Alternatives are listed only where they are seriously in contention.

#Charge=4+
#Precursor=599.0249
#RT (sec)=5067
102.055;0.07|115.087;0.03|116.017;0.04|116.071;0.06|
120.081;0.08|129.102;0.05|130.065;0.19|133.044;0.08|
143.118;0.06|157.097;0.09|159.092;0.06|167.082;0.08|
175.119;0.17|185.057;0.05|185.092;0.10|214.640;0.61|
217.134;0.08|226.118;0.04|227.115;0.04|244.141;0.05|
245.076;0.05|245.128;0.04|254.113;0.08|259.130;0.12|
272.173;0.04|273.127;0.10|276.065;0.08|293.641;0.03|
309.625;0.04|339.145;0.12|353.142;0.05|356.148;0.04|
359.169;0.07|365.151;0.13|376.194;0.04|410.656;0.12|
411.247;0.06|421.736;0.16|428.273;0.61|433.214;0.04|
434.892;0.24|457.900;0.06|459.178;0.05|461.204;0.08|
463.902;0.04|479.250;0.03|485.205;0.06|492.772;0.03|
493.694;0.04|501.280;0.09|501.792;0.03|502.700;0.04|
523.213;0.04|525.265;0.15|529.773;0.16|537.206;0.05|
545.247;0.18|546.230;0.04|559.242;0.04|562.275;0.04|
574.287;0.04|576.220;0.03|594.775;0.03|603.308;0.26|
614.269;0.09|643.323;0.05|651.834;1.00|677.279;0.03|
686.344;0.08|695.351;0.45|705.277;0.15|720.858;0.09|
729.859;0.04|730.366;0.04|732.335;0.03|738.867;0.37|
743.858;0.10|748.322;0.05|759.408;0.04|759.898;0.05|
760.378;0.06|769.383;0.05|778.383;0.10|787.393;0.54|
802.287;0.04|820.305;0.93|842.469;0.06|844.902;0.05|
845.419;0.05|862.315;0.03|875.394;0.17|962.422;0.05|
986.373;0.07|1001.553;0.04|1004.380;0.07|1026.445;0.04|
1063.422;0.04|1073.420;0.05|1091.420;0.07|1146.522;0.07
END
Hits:
1. SRDWC(+57.02)DPSSPFTDLWDPRR, near certain
Mods: carbamidomethylation on C5
Calculated monoisotopic mass: 2392.0655 Da
Precursor mass error: +2.1 ppm
Intensity explained: 73%
Cleavages seen: 14 of 18
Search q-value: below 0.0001
Stretches of unproven order: S1-R2, L14-D16, P17-R18
Matched peaks:
  175.119 y1
  428.273 y3
  214.640 y3^2+
  842.469 y6
  421.736 y6^2+
  479.250 y7^2+
  529.773 y8^2+
  603.308 y9^2+
  651.834 y10^2+
  434.892 y10^3+
  695.351 y11^2+
  463.902 y11^3+
  738.867 y12^2+
  787.393 y13^2+
  525.265 y13^3+
  844.902 y14^2+
  244.141 b2
  359.169 b3
  545.247 b4
  273.127 b4^2+
  705.277 b5
  353.142 b5^2+
  820.305 b6
  410.656 b6^2+
  502.700 b8^2+
  1091.420 b9
  411.247 y3-NH3
  643.323 y10-NH3^2+
  686.344 y11-H2O^2+
  729.859 y12-H2O^2+
  778.383 y13-H2O^2+
  227.115 b2-NH3
  802.287 b6-H2O
  986.373 b8-H2O
  493.694 b8-H2O^2+
  1073.420 b9-H2O
  537.206 b9-H2O^2+
  677.279 a5
  1063.422 a9
  157.097 int(PS-CO)
  167.082 int(PS-H2O)
  185.092 int(PS)
  217.134 int(PF-CO)
  245.128 int(PF)
  276.065 int(C(+57.02)D)
  461.204 int(PFTD)
  574.287 int(PFTDL)
  120.081 Imm-F
  133.044 Imm-C(cam)
  159.092 Imm-W
  730.366 y12-H2O^2+ iso1

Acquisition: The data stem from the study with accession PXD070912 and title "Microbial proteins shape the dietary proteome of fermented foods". The sample: material: tempeh; extract: SDS lysate, S-Trap tryptic peptides. Peptides were generated by digestion with trypsin. The instrument was Orbitrap Exploris 480, and the fragmentation method was HCD.